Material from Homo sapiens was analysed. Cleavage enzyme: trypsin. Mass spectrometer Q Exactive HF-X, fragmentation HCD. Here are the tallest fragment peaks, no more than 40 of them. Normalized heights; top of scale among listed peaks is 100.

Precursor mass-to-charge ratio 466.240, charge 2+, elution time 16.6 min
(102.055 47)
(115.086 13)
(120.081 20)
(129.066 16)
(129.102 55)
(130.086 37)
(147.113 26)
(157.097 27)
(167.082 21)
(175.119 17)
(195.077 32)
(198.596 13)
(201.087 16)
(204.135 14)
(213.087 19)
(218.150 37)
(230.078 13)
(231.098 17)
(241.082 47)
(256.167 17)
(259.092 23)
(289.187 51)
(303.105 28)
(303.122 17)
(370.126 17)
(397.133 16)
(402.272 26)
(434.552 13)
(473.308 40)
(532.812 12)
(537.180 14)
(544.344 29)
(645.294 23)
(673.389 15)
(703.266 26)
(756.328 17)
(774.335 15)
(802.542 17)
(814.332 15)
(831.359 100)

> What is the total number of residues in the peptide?
9 amino acid residues.

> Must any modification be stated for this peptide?
Negative.

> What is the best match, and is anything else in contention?
EEEAALAAK
Confidence: 99%

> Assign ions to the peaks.
102.055 -> a1, 129.102 -> y1-H2O, 130.086 -> y1-NH3, 147.113 -> y1, 201.087 -> internal EA, 218.150 -> y2, 231.098 -> a2, 241.082 -> b2-H2O, 256.167 -> internal AAL, 259.092 -> b2, 289.187 -> y3, 370.126 -> b3-H2O, 402.272 -> y4, 473.308 -> y5, 544.344 -> y6, 673.389 -> y7

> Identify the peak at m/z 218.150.
The m/z 218.150 peak is y2, meaning the last 2 residues (AK), charge 1+.

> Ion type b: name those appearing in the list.
b2.